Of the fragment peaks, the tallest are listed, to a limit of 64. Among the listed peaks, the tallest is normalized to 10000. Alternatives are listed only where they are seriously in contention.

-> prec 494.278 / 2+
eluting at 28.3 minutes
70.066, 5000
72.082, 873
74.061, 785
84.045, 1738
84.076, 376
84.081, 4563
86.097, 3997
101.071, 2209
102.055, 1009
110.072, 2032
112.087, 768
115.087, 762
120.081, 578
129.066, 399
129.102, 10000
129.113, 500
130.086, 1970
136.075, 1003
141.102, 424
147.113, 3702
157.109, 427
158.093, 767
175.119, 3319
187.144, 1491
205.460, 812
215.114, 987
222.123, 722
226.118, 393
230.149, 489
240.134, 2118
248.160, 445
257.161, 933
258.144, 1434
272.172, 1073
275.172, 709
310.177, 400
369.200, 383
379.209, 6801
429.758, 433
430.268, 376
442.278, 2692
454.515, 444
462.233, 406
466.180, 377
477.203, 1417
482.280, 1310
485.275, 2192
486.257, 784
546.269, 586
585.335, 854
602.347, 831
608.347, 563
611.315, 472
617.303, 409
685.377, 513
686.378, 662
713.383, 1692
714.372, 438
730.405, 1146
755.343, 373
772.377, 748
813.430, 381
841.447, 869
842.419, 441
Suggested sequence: EKQDVLQK (likely, 80%); else EKNIEVQK (unlikely, 20%)
More than one sequence is compatible with the scan.
Precursor neutral mass: 986.541 Da
Interpreted peaks, assuming the first:
147.11: y1 +K
275.17: y2 +Q
602.35: y5 +DVL
730.41: y6 +Q
429.76: y7++ +K
258.14: b2 +EK
713.38: b6
841.45: b7 +Q
129.10: y1-H2O
130.09: y1-NH3
257.16: y2-H2O
585.34: y5-NH3
240.13: b2-H2O
102.06: a1
230.15: a2
485.28: parent-H2O++
72.08: imm. V
84.05: imm. E-H2O
84.08: imm. K-NH3
86.10: imm. L/I
101.07: imm. Q

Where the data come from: The sample was obtained from Homo sapiens. The sample: material: anti-Flag immunoprecipitate from whole-cell lysate; extract: Flag affinity pull-down, SDS-PAGE gel bands. The peptides result from digestion with trypsin. Mass spectrometer: Q Exactive HF. Fragmentation method: HCD.